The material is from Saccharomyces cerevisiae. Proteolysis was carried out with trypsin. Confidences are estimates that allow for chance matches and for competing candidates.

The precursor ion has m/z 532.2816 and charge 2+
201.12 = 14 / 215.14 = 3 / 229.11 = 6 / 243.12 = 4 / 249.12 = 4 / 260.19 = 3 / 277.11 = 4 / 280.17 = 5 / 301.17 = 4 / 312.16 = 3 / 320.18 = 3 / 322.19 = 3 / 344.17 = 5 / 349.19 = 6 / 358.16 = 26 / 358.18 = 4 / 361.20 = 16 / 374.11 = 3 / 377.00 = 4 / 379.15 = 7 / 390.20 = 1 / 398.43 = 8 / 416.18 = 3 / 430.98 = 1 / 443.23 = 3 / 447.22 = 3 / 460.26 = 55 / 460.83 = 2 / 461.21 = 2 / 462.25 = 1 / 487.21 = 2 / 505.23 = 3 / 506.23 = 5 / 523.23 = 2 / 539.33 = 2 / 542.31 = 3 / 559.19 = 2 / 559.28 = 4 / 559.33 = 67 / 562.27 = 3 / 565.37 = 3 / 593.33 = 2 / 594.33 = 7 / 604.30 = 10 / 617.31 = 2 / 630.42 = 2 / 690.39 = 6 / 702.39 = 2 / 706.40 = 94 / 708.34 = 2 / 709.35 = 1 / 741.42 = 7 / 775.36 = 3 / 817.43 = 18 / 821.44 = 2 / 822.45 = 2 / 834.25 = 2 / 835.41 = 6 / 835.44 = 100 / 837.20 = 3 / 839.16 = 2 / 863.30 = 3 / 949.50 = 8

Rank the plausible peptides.
DLEFVVWR
Confidence: very strong

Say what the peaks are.
835.44,y6
706.40,y5
559.33,y4
460.26,y3
358.16,b3
817.43,y6-H2O
361.20,y2
604.30,b5
344.17,y2-NH3
280.17,y4++
542.31,y4-NH3
505.23,b4
487.21,b4-H2O
390.20,LEF internal

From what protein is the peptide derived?
Protein DOP1 (DOP1, Q03921), residues 1343 to 1350.